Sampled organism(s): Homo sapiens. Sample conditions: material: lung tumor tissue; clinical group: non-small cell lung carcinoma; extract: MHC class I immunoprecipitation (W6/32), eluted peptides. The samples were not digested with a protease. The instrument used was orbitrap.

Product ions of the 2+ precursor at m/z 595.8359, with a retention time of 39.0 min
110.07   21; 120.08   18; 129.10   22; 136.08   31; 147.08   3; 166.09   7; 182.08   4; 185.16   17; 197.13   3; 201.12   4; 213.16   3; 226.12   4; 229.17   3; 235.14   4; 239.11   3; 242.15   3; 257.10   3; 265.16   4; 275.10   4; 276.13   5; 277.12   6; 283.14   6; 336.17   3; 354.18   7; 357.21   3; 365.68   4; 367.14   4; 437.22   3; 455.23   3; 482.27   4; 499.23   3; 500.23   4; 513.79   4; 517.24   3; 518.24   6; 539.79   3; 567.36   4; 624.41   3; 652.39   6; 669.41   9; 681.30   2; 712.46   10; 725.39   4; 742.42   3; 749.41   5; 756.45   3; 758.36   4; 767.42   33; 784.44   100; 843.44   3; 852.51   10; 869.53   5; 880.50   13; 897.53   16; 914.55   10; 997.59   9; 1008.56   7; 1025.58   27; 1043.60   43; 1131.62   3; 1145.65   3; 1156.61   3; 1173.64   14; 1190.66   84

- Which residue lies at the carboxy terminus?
  Phenylalanine, F.

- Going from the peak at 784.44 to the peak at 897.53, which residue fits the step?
  Gap of 113.09 observed, consistent with residue mass 113.08 for leucine or isoleucine (L/I).

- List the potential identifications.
  RRKVEDLQF
Confidence: very strong

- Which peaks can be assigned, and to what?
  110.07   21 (none); 120.08   18 (immonium F); 129.10   22 (none); 136.08   31 (none); 147.08   3 (none); 166.09   7 (y1); 182.08   4 (none); 185.16   17 (none); 197.13   3 (none); 201.12   4 (none); 213.16   3 (none); 226.12   4 (none); 229.17   3 (none); 235.14   4 (none); 239.11   3 (none); 242.15   3 (none); 257.10   3 (none); 265.16   4 (none); 275.10   4 (none); 276.13   5 (y2-H2O); 277.12   6 (y2-NH3); 283.14   6 (none); 336.17   3 (none); 354.18   7 (none); 357.21   3 (internal-KVE); 365.68   4 (none); 367.14   4 (none); 437.22   3 (none); 455.23   3 (none); 482.27   4 (none); 499.23   3 (none); 500.23   4 (none); 513.79   4 (none); 517.24   3 (none); 518.24   6 (none); 539.79   3 (none); 567.36   4 (none); 624.41   3 (none); 652.39   6 (b5-NH3); 669.41   9 (b5); 681.30   2 (none); 712.46   10 (none); 725.39   4 (none); 742.42   3 (none); 749.41   5 (none); 756.45   3 (a6); 758.36   4 (none); 767.42   33 (b6-NH3); 784.44   100 (b6); 843.44   3 (none); 852.51   10 (none); 869.53   5 (a7); 880.50   13 (b7-NH3); 897.53   16 (b7); 914.55   10 (none); 997.59   9 (a8); 1008.56   7 (b8-NH3); 1025.58   27 (b8); 1043.60   43 (none); 1131.62   3 (none); 1145.65   3 (none); 1156.61   3 (none); 1173.64   14 (none); 1190.66   84 (prec)